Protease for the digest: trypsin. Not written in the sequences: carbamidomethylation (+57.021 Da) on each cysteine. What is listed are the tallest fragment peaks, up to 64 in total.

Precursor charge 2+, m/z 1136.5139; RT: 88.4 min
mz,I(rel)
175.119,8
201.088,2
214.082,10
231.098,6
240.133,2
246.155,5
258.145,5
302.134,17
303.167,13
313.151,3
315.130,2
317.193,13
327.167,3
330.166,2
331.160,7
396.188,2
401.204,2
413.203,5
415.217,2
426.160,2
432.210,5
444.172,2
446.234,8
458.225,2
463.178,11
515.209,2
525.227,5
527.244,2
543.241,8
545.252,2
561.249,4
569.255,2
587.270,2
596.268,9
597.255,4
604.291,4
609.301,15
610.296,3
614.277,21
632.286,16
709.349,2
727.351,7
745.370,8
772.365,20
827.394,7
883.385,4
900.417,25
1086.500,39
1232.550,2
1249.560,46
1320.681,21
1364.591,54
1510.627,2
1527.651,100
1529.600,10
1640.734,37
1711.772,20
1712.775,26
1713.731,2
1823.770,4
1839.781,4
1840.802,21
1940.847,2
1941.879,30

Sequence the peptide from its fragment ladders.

With m/z 1136.5139 and charge 2+, the precursor has a neutral mass of 2271.013 Da.

y ladder, starting at 19.018 for water plus a proton, read from the C-terminus:
y1 175.119: +156.101 = R
y2 246.155: +71.036 = A
y3 317.193: +71.038 = A
y4 446.234: +129.041 = E
y5 609.301: +163.067 = Y
y6 772.365: +163.064 = Y
y7 900.417: +128.052 = Q
y8 1086.500: +186.083 = W
y9 1249.560: +163.060 = Y
y10 1364.591: +115.031 = D
y11 1527.651: +163.060 = Y
y12 1640.734: +113.083 = L/I
y13 1711.772: +71.038 = A
y14 1840.802: +129.030 = E
Mass difference, last y ion to MH+: 431.22 = a stretch that the mass alone does not identify

Starting from a proton (1.007), the b series reads from the N-terminus:
b ion 331.160: +330.153 = a stretch that the mass alone does not identify
b ion 432.210: +101.050 = T
b ion 561.249: +129.039 = E
b ion 632.286: +71.037 = A
b ion 745.370: +113.084 = L/I

Sequence with mass gaps: [330.153 Da]TEALYDYWQYYEAAR. Mass does not tell L from I, so L stands for either.

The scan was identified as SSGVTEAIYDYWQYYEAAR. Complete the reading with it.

330.153 Da is SSGV, whose residues add up to 330.154.
Its calculated mass is 2271.012 Da, and the precursor gives 2271.013.

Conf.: 0.99
Peak assignments: 1527.651 y(11), 1364.591 y(10), 1249.560 y(9), 1086.500 y(8), 1640.734 y(12), 1941.879 y(15), 1712.775 y(13) isotope, 900.417 y(7), 1840.802 y(14), 614.277 b(7)-H2O, 772.365 y(6), 1711.772 y(13), 302.134 internal-TEA, 632.286 b(7), 609.301 y(5), 317.193 y(3), 303.167 a(4), 214.082 b(3)-H2O, 745.370 b(8), 446.234 y(4), 175.119 y(1), 543.241 b(6)-H2O, 727.351 b(8)-H2O, 331.160 b(4), 231.098 internal-TE, 246.155 y(2), 258.145 internal-GVT, 432.210 b(5), 604.291 a(7), 1823.770 y(14)-NH3, 883.385 y(7)-NH3, 561.249 b(6), 313.151 b(4)-H2O, 1232.550 y(9)-NH3, 415.217 internal-TEAI, 201.088 internal-EA, 401.204 internal-VTEA, 1510.627 y(11)-NH3, 240.133 internal-GVT-H2O, 330.166 internal-VTE